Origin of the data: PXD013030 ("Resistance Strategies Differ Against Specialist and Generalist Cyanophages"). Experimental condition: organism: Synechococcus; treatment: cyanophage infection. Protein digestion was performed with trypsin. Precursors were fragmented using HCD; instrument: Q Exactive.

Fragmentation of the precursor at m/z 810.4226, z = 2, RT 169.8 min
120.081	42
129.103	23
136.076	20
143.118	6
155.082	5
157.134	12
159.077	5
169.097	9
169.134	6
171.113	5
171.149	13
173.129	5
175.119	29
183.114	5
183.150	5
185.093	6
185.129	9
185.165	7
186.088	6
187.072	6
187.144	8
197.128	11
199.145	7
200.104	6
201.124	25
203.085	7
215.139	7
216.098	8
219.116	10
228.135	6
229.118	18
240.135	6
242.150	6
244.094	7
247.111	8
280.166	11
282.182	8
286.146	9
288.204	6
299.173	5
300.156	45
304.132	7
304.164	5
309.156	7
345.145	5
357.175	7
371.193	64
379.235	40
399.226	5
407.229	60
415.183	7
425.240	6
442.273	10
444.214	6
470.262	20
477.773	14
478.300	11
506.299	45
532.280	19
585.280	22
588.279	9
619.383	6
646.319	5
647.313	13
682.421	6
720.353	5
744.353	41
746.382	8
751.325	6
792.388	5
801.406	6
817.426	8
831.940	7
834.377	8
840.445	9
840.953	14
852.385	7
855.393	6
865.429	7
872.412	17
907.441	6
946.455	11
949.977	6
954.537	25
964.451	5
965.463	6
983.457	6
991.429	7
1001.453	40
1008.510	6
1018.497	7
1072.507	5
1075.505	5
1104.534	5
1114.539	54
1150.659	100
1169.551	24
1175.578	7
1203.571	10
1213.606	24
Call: [Gln->pyro-Glu]-QPVVVIEQPDEVER - 99%
Modified residues: cyclisation to pyroglutamate on the N-terminus
Chemical formula: C71H114N18O25
Calculated mass: 1618.8203 Da
Observed mass: 1618.831 Da
Labelled peaks:
m/z 175.119: y1
m/z 280.166: a3
m/z 304.164: y2
m/z 371.193: IEQ internal
m/z 379.235: a4
m/z 407.229: b4
m/z 470.262: VIEQ internal
m/z 478.300: a5
m/z 506.299: b5
m/z 619.383: b6
m/z 744.353: y6
m/z 801.406: parent-H2O++
m/z 855.393: y7-NH3
m/z 872.412: y7
m/z 1001.453: y8
m/z 1114.539: y9
m/z 1213.606: y10